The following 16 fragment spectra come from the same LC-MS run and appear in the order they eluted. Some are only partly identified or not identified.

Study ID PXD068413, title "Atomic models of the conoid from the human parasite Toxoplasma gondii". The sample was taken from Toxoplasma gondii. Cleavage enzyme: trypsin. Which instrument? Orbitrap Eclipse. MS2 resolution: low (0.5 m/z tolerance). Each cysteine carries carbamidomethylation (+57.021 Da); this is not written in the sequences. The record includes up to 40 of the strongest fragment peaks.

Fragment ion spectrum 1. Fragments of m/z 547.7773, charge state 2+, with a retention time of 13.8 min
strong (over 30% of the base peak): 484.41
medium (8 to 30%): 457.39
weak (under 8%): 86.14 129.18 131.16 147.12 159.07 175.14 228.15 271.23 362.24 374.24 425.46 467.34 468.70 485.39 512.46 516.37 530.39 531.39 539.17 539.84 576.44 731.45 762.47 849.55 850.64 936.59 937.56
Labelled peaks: 512.46 (y9(2+))
Suggested sequence: ASSSWDVSKK
Reliability: 90%
Could also be: none close

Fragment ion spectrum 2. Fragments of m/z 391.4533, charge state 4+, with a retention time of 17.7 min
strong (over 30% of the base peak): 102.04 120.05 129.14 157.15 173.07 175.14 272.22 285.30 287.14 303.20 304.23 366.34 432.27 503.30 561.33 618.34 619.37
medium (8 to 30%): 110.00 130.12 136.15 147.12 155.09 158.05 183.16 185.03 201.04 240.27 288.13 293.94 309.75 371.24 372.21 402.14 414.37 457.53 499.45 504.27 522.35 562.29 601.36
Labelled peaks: 175.14 (y1) | 303.20 (y2) | 503.30 (y4) | 618.34 (y5) | 309.75 (y5(2+)) | 366.34 (y6(2+)) | 561.33 (b4) | 157.15 (y1-H2O) | 601.36 (y5-NH3) | 287.14 (b2-NH3) | 432.27 (y3 or b3) | 120.05 (immonium F) | 619.37 (y5 M+1)
Suggested sequence: FRQEAEALDAEKR
Reliability: 99%
Could also be: none close

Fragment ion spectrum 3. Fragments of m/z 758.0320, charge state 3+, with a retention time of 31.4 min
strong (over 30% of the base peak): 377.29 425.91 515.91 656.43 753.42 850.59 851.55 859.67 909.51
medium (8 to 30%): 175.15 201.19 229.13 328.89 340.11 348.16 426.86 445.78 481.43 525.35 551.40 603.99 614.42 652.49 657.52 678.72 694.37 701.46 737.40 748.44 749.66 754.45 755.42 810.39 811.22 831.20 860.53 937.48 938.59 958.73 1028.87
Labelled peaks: 175.15 (y1) | 656.43 (y6) | 328.89 (y6(2+)) | 753.42 (y7) | 377.29 (y7(2+)) | 850.59 (y8) | 425.91 (y8(2+)) | 937.48 (y9) | 811.22 (y16(2+)) | 1028.87 (y21(2+)) | 652.49 (b7) | 525.35 (a6) | 657.52 (y6 M+1) | 754.45 (y7 M+1) | 851.55 (y8 M+1)
Suggested sequence: DTPPAAVHSTEASASPPPSPAER
Reliability: 90%
Could also be: none close

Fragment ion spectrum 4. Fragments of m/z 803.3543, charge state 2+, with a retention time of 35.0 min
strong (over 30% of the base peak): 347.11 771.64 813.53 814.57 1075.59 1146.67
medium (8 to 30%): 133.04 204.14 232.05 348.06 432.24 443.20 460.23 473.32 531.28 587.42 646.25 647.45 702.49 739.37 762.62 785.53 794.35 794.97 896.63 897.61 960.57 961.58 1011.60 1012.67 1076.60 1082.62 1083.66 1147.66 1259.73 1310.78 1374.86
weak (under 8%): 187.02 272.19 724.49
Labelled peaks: 473.32 (y4) | 587.42 (y5) | 813.53 (y7) | 960.57 (y8) | 1075.59 (y9) | 1146.67 (y10) | 1259.73 (y11) | 1374.86 (y12) | 232.05 (b2) | 347.11 (b3) | 460.23 (b4) | 531.28 (b5) | 646.25 (b6) | 702.49 (b12(2+)) | 443.20 (b4-NH3) | 133.04 (a1) | 204.14 (a2) | 432.24 (a4) | 794.35 (precursor-H2O(2+)) | 814.57 (y7 M+1) | 961.58 (y8 M+1) | 1076.60 (y9 M+1) | 1147.66 (y10 M+1)
Suggested sequence: CADLADM(ox)PENNRLA
Reliability: 99%
Could also be: none close

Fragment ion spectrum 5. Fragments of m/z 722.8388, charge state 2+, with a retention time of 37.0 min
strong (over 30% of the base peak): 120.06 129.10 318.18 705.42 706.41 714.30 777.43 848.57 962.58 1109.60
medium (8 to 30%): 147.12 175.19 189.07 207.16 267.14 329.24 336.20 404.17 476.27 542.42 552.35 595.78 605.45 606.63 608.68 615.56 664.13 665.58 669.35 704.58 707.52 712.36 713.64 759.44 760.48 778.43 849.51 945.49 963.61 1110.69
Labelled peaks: 147.12 (y1) | 476.27 (y5) | 605.45 (y6) | 706.41 (y7) | 777.43 (y8) | 848.57 (y9) | 962.58 (y10) | 1109.60 (y11) | 189.07 (b2) | 336.20 (b3) | 129.10 (y1-H2O) | 759.44 (y8-H2O) | 760.48 (y8-NH3) | 945.49 (y10-NH3) | 318.18 (b3-H2O) | 714.30 (precursor-H2O(2+)) | 120.06 (immonium F) | 707.52 (y7 M+1) | 778.43 (y8 M+1) | 849.51 (y9 M+1) | 963.61 (y10 M+1) | 1110.69 (y11 M+1)
Suggested sequence: STFFNAATEGSNAK
Reliability: 99%
Could also be: none close

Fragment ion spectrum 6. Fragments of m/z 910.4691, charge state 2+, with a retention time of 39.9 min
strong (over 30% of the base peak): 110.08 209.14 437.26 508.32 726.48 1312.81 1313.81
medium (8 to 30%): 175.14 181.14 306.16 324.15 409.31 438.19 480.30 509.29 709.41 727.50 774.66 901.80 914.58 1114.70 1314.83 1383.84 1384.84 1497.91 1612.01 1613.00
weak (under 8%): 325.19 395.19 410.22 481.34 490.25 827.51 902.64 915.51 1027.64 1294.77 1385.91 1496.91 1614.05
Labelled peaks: 175.14 (y1) | 726.48 (y8) | 827.51 (y9) | 914.58 (y10) | 1027.64 (y11) | 1114.70 (y12) | 1312.81 (y14) | 1383.84 (y15) | 1496.91 (y16) | 1612.01 (y17) | 209.14 (b2) | 324.15 (b3) | 437.26 (b4) | 508.32 (b5) | 709.41 (y8-NH3) | 1294.77 (y14-H2O) | 306.16 (b3-H2O) | 490.25 (b5-H2O) | 181.14 (a2) | 409.31 (a4) | 480.30 (a5) | 901.80 (precursor-H2O(2+)) | 438.19 (b4 M+1) | 509.29 (b5 M+1) | 727.50 (y8 M+1) | 915.51 (y10 M+1) | 1313.81 (y14 M+1) | 1384.84 (y15 M+1) | 1613.00 (y17 M+1)
Suggested sequence: HADLAPTSLSTPPGAASAR
Reliability: 99%
Could also be: none close

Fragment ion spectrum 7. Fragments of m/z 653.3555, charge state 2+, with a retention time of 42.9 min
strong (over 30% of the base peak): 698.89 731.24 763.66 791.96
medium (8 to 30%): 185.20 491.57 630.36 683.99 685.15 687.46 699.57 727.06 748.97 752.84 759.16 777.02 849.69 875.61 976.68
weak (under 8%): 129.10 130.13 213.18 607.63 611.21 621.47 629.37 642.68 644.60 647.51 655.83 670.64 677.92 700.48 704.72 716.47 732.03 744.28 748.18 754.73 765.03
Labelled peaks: 731.24 (y7) | 875.61 (y9) | 976.68 (y10) | 213.18 (b2-H2O)
Suggested sequence: ETVTGSSLALATR
Reliability: 90%
Could also be: none close

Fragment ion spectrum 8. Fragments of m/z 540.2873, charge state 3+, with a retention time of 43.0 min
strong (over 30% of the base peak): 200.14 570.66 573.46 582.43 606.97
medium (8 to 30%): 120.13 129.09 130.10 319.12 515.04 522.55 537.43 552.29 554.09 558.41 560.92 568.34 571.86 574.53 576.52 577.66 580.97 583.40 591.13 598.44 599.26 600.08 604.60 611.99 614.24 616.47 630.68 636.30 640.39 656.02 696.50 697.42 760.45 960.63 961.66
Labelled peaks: 960.63 (y8) | 537.43 (y9(2+)) | 580.97 (y10(2+)) | 696.50 (y12(2+)) | 129.09 (y1-H2O) | 200.14 (a2) | 616.47 (y11(2+) or b11(2+)) | 760.45 (y6 or b7)
Suggested sequence: NLCASLTVENEKLK
Reliability: 90%
Could also be: none close

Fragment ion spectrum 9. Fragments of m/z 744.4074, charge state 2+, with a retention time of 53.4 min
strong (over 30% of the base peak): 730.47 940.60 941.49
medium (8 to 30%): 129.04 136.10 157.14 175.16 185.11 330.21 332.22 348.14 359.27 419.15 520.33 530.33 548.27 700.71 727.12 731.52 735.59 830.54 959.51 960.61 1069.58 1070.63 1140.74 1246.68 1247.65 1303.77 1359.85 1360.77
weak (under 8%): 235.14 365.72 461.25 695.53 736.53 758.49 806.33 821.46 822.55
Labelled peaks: 175.16 (y1) | 359.27 (y3) | 830.54 (y7) | 959.51 (y8) | 1246.68 (y11) | 1359.85 (y12) | 157.14 (y1-H2O) | 758.49 (a7) | 735.59 (precursor-H2O(2+)) | 1247.65 (y11 M+1) | 1360.77 (y12 M+1)
Suggested sequence: KLSSLEQEVDAIR
Reliability: 99%
Could also be: none close

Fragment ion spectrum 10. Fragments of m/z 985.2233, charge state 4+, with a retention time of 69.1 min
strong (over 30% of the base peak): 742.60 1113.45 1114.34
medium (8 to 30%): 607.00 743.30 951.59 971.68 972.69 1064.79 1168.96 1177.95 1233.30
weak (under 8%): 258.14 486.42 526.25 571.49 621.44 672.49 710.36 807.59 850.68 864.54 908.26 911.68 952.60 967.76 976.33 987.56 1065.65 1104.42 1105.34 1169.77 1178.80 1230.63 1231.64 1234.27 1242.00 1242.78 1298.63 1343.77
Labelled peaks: 971.68 (y9) | 486.42 (y9(2+)) | 850.68 (y16(2+)) | 908.26 (y17(2+)) | 1064.79 (y20(2+)) | 710.36 (y20(3+)) | 1113.45 (y21(2+)) | 742.60 (y21(3+)) | 1177.95 (y22(2+)) | 1242.00 (y23(2+)) | 258.14 (b3) | 987.56 (b10) | 1230.63 (b13) | 1343.77 (b14) | 743.30 (y7-H2O) | 1231.64 (b13 M+1)
Suggested sequence: AEGQESEGAQATALLQEPPSEDSPSLESKPLGASSFHR
Reliability: 90%
Could also be: none close

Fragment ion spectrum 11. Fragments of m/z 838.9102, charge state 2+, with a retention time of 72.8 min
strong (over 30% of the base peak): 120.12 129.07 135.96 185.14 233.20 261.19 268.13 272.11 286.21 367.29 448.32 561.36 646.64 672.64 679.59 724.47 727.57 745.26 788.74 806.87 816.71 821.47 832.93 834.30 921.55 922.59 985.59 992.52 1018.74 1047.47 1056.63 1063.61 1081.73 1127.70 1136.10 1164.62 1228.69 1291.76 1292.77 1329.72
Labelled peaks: 448.32 (y3) | 561.36 (y4) | 724.47 (y5) | 985.59 (y7) | 1056.63 (y8) | 1127.70 (y9) | 1228.69 (y10) | 1329.72 (y11) | 261.19 (b2) | 233.20 (a2)
Suggested sequence: FLSTTAANM(ox)YLCIR
Reliability: 99%
Could also be: none close

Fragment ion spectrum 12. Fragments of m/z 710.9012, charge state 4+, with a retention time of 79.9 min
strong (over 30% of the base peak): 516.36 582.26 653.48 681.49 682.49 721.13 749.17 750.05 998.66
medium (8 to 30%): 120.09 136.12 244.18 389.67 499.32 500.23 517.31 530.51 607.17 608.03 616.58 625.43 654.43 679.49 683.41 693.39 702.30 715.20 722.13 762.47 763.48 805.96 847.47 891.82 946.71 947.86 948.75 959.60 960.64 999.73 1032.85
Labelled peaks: 244.18 (y2) | 625.43 (y6) | 998.66 (y9) | 749.17 (y13(2+)) | 891.82 (y16(2+)) | 721.13 (y20(3+)) | 582.26 (b5) | 681.49 (b6) | 389.67 (b7(2+)) | 946.71 (b9) | 530.51 (b10(2+)) | 616.58 (b12(2+)) | 653.48 (a6) | 136.12 (immonium Y) | 682.49 (b6 M+1) | 999.73 (y9 M+1)
Suggested sequence: LRQPSVPPALTALPTYHPLYPGNLPK
Reliability: 90%
Could also be: none close

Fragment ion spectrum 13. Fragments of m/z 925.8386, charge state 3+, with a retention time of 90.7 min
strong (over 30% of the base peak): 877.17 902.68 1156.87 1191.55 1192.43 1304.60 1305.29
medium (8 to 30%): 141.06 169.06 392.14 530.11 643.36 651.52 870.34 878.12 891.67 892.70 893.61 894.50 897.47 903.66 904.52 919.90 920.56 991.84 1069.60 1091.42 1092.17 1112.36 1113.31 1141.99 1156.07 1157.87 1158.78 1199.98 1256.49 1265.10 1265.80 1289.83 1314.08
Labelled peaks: 991.84 (y19(2+)) | 1091.42 (y22(2+)) | 1141.99 (y23(2+)) | 1304.60 (y26(2+)) | 169.06 (b2) | 1265.80 (b14) | 1156.87 (b24-H2O(2+)) | 1192.43 (b25-H2O(2+)) | 141.06 (a2) | 919.90 (precursor-H2O(3+))
Suggested sequence: APPLDTGAAVLSATDVLQGGELRPASLR
Reliability: 60%
Could also be: none close

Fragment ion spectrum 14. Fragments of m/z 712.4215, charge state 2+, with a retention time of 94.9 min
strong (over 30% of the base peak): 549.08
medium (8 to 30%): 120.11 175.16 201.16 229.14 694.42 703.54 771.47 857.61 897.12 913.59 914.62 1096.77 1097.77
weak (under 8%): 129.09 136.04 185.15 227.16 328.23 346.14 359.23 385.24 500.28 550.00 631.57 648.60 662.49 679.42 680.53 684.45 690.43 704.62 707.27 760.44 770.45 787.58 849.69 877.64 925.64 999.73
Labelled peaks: 175.16 (y1) | 385.24 (y3) | 999.73 (y8) | 500.28 (y8(2+)) | 1096.77 (y9) | 549.08 (y9(2+)) | 229.14 (b2) | 328.23 (b3) | 201.16 (a2) | 703.54 (precursor-H2O(2+)) | 136.04 (immonium Y) | 1097.77 (y9 M+1)
Suggested sequence: DIVPPYQLLPLR
Reliability: 90%
Could also be: none close

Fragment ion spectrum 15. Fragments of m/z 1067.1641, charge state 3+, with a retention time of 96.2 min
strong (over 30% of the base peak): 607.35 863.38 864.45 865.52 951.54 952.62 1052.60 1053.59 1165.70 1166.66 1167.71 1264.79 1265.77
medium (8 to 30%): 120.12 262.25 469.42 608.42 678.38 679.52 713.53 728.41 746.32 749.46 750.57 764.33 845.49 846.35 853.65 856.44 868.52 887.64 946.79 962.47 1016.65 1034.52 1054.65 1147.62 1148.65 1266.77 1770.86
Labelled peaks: 262.25 (y2) | 607.35 (y5) | 678.38 (y6) | 749.46 (y7) | 864.45 (y8) | 951.54 (y9) | 1052.60 (y10) | 1165.70 (y11) | 1264.79 (y12) | 764.33 (b8) | 863.38 (b9) | 962.47 (b10) | 1034.52 (y10-H2O) | 1147.62 (y11-H2O) | 1148.65 (y11-NH3) | 746.32 (b8-H2O) | 845.49 (b9-H2O) | 1770.86 (b19-H2O) | 120.12 (immonium F) | 608.42 (y5 M+1) | 952.62 (y9 M+1) | 1053.59 (y10 M+1) | 1166.66 (y11 M+1) | 1265.77 (y12 M+1)
Suggested sequence: GCVSSDSAVVAAQVVEDGGFVLTSDAASEESR
Reliability: 90%
Could also be: none close

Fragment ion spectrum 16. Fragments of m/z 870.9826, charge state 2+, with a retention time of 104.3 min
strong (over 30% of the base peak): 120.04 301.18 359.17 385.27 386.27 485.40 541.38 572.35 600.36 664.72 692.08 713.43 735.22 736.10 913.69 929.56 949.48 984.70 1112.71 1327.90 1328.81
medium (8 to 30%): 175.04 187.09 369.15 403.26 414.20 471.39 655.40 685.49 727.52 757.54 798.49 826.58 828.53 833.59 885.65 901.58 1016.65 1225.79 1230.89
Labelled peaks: 485.40 (y4) | 572.35 (y5) | 685.49 (y6) | 798.49 (y7) | 885.65 (y8) | 1016.65 (y9) | 1230.89 (y11) | 1327.90 (y12) | 664.72 (y12(2+)) | 187.09 (b2) | 301.18 (b3) | 414.20 (b4) | 1112.71 (y10-NH3) | 655.40 (y12-H2O(2+)) | 833.59 (y15-H2O(2+)) | 386.27 (a4) | 828.53 (a8) | 1328.81 (y12 M+1)
Suggested sequence: GENLPTLMSILSPLQK
Reliability: 99%
Could also be: none close